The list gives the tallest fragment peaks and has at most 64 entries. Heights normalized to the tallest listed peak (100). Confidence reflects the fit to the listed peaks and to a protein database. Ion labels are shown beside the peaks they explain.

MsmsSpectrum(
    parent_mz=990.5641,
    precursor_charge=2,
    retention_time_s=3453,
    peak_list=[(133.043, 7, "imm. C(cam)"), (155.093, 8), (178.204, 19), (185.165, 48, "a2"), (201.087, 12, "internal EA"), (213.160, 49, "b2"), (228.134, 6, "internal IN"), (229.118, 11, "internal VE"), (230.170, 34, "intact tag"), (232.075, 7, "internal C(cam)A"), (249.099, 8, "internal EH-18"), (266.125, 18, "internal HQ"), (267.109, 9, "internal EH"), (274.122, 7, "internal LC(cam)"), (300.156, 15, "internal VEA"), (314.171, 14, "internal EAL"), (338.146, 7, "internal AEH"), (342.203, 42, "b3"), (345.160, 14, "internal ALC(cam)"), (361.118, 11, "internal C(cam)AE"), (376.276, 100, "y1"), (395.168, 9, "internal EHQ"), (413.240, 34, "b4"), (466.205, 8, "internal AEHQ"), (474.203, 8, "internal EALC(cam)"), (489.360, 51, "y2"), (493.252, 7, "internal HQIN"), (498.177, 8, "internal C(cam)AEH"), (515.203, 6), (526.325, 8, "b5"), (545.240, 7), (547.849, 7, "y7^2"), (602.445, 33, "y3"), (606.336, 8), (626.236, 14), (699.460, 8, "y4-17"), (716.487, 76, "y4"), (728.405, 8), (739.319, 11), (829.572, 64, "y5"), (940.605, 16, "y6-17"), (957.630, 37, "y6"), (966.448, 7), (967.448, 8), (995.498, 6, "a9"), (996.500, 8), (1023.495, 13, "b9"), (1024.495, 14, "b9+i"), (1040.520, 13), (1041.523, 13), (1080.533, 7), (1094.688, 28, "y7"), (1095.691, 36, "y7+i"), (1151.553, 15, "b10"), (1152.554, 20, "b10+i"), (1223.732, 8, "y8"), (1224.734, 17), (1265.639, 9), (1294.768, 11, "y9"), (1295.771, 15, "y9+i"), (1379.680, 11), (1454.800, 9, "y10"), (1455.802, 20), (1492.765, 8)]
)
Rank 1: LVEALC(cam)AEHQINLIK(tmt)
Match probability: 99%
PTMs: carbamidomethylation on C6 and a TMT 6/10/11-plex tag on K15; Calculated monoisotopic mass: 1979.1077 Da; Precursor mass error: +3.0 ppm; Explained intensity: 83%; Cleavages seen: 13 of 14; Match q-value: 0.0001; From protein: Small ribosomal subunit protein eS12 (Rps12, P63323); Protein's organism: Mus musculus; Measured neutral mass: 1979.114 Da

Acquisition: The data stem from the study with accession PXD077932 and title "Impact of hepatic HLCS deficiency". Sample source (organism): Mus musculus. The sample: run type: fraction series; material: liver; genotype: Hlcs floxed; time: 24 h fasted; tmt mix: eGFP-injected control and iCre-injected Hlcs liver knockout; fraction: 4. The enzyme used for digestion was trypsin. Acquisition: HCD on Orbitrap Fusion Lumos.